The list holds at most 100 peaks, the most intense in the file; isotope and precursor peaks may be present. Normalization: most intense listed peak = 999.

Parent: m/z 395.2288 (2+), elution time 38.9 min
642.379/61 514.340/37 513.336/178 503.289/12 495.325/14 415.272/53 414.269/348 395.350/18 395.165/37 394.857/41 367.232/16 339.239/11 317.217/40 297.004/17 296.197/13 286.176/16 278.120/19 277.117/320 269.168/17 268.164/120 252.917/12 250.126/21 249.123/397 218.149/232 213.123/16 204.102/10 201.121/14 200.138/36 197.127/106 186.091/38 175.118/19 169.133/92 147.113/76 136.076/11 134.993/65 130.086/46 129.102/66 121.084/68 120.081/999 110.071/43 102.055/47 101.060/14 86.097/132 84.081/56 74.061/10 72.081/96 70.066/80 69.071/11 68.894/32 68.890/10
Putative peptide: FEVPVAK
ID confidence: near certain
Chemical formula: C38H60N8O10
Error: -0.2 ppm
Explained intensity: 86%
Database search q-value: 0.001
Labelled peaks:
imm(P)	70.066
imm(V)	72.081
imm(K-NH3)	84.081
imm(E)	102.055
imm(F)	120.081
imm(F) M+1	121.084
y1-H2O	129.102
y1-NH3	130.086
y1	147.113
int VP-CO	169.133
int VP	197.127
y2-H2O	200.138
y2-NH3	201.121
y2	218.149
a2	249.123
a2 M+1	250.126
int PVA	268.164
int PVA M+1	269.168
b2	277.117
b2 M+1	278.120
int VPV	296.197
y3	317.217
int VPVA	367.232
y4	414.269
y4 M+1	415.272
y5	513.336
y5 M+1	514.340
y6	642.379

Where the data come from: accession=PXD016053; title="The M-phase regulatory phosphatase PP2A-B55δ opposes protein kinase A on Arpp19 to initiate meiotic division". Organism(s): Xenopus laevis. The peptides result from digestion with trypsin. Data acquired on Q Exactive Plus.